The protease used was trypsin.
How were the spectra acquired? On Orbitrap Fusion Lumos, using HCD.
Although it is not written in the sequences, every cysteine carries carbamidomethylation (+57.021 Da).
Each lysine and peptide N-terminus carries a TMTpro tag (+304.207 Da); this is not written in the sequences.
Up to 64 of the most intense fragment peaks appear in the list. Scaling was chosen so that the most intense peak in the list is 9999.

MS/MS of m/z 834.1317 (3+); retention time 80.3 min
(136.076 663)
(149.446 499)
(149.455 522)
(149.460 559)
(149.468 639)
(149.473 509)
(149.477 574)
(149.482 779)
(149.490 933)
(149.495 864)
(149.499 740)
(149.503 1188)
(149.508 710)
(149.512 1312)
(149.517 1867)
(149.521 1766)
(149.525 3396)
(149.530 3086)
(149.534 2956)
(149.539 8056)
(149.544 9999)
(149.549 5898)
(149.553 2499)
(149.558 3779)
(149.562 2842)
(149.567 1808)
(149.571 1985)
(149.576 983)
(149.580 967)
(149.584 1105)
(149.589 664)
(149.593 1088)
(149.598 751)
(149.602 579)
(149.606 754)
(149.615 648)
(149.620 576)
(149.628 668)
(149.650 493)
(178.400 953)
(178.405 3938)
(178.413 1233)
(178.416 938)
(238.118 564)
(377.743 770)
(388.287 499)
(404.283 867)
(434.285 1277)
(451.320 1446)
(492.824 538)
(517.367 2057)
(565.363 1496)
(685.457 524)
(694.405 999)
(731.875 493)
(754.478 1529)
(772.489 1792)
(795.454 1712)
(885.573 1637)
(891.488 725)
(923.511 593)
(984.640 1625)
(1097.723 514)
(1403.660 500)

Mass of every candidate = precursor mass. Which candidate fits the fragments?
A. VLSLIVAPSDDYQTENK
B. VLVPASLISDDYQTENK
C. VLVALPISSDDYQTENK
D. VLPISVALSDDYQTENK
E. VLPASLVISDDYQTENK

E, peptide VLPASLVISDDYQTENK.

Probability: 99%
Labelled peaks: b2 at 517.367, b5 at 772.489, y4 at 795.454, b6 at 885.573, b7 at 984.640, b5-H2O at 754.478, y2 at 565.363, y1 at 451.320, y3 at 694.405, b1 at 404.283, imm. Y at 136.076, y5 at 923.511, b4 at 685.457, b8 at 1097.723, y9 at 1403.660